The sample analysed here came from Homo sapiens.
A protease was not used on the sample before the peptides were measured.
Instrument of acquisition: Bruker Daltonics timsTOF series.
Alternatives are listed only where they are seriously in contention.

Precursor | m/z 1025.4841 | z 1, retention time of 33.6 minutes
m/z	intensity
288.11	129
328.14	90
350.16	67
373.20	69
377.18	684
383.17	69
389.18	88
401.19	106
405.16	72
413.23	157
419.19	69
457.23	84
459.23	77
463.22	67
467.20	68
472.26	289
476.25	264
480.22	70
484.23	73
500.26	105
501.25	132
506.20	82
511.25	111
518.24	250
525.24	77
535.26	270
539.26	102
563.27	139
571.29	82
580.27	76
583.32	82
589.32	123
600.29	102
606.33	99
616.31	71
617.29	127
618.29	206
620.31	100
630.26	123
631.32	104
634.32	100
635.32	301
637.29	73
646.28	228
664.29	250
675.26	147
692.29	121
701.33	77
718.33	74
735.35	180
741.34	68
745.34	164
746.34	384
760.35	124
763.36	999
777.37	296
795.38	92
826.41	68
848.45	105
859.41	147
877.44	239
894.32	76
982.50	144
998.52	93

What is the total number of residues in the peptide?
Residue count: 9.

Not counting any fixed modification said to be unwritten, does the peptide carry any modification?
No reportable modification.

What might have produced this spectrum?
VYNVSAEIM - 98%

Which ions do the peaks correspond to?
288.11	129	?
328.14	90	?
350.16	67	?
373.20	69	?
377.18	684	b3
383.17	69	?
389.18	88	?
401.19	106	?
405.16	72	?
413.23	157	?
419.19	69	?
457.23	84	?
459.23	77	?
463.22	67	y4
467.20	68	?
472.26	289	?
476.25	264	b4
480.22	70	?
484.23	73	?
500.26	105	?
501.25	132	?
506.20	82	?
511.25	111	?
518.24	250	?
525.24	77	?
535.26	270	?
539.26	102	?
563.27	139	b5
571.29	82	?
580.27	76	?
583.32	82	?
589.32	123	?
600.29	102	?
606.33	99	a6
616.31	71	b6-H2O
617.29	127	b6-NH3
618.29	206	?
620.31	100	?
630.26	123	?
631.32	104	?
634.32	100	b6
635.32	301	?
637.29	73	?
646.28	228	?
664.29	250	?
675.26	147	?
692.29	121	?
701.33	77	?
718.33	74	?
735.35	180	a7
741.34	68	?
745.34	164	b7-H2O
746.34	384	b7-NH3
760.35	124	?
763.36	999	b7
777.37	296	?
795.38	92	?
826.41	68	?
848.45	105	?
859.41	147	b8-NH3
877.44	239	?
894.32	76	?
982.50	144	?
998.52	93	?

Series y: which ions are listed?
y4.

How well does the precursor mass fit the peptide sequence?
The calculated value is m/z 1025.4972, and the resulting error is -12.8 ppm.

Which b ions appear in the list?
b3, b4, b5, b6 and b7.